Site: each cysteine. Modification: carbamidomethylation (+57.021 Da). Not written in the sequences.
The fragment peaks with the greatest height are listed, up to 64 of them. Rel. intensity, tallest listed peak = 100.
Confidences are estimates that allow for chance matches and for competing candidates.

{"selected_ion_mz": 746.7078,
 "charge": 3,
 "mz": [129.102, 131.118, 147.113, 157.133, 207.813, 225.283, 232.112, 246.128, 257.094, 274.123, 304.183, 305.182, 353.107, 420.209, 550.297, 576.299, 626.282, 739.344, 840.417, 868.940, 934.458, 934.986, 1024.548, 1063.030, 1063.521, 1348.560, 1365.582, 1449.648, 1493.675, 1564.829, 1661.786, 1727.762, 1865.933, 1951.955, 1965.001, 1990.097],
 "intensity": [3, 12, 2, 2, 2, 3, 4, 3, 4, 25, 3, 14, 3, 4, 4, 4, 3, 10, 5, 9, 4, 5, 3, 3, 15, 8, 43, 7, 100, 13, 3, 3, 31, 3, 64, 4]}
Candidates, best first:
  LCVEGDGLRDVIATYGVDGTK (confidence 99%)
Mods: only the fixed ones
Error: +0.8 ppm
Fragment assignments: 147.113 is y(1), 305.182 is y(3), 420.209 is y(4), 576.299 is y(6), 840.417 is y(8), 1024.548 is y(10), 1564.829 is y(15), 868.940 is y(17)++, 1865.933 is y(18), 1965.001 is y(19), 1063.030 is y(20)++, 274.123 is b(2), 129.102 is y(1)-H2O, 246.128 is a(2)

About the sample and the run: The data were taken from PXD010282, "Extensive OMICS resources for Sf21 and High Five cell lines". Species in the dataset: Spodoptera frugiperda and Trichoplusia ni. Sample details: strain: High Five; material: cells; extract: tryptic peptides, high pH reversed-phase prefractionated; method: MaxQuant Andromeda peak list, HCD FTMS. Proteins were subjected to digestion with trypsin. Fragment peaks have been charge-reduced to 1+ wherever their charge could be determined.